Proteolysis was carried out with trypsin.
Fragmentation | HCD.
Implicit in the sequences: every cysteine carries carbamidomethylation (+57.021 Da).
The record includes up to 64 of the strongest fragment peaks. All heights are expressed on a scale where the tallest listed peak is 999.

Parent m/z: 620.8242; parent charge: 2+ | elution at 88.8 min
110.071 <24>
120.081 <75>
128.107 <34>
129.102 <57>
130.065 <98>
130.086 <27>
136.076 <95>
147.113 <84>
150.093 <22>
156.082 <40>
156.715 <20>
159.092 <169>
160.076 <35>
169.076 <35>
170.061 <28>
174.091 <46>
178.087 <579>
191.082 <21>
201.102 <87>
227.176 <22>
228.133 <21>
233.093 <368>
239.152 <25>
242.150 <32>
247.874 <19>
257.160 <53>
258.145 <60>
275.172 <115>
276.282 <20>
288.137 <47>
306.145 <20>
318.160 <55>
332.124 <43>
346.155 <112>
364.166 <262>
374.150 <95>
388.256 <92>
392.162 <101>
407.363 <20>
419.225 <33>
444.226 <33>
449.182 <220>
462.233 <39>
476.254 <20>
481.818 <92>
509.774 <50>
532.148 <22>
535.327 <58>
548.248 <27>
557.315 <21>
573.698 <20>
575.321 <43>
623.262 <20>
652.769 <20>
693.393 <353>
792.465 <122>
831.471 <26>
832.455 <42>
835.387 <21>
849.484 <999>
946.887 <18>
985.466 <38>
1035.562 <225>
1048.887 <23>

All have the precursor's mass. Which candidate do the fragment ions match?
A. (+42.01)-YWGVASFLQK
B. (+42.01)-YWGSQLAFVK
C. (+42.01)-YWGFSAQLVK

The peptide is (+42.01)-YWGVASFLQK (A). Matching the b and y ions to the spectrum gives 11 for A, 6 for B and 6 for C.

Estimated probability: 99%
Peaks accounted for:
  147.113 y_1
  275.172 y_2
  388.256 y_3
  535.327 y_4
  693.393 y_6
  792.465 y_7
  849.484 y_8
  1035.562 y_9
  392.162 b_2
  449.182 b_3
  548.248 b_4
  129.102 y_1-H2O
  130.086 y_1-NH3
  257.160 y_2-H2O
  258.145 y_2-NH3
  831.471 y_8-H2O
  832.455 y_8-NH3
  509.774 y_9-NH3++
  374.150 b_2-H2O
  178.087 a_1
  364.166 a_2
  228.133 int GVA
  242.150 int LQ
  288.137 int ASF-H2O
  306.145 int ASF
  476.254 int SFLQ
  120.081 immonium F
  136.076 immonium Y
  159.092 immonium W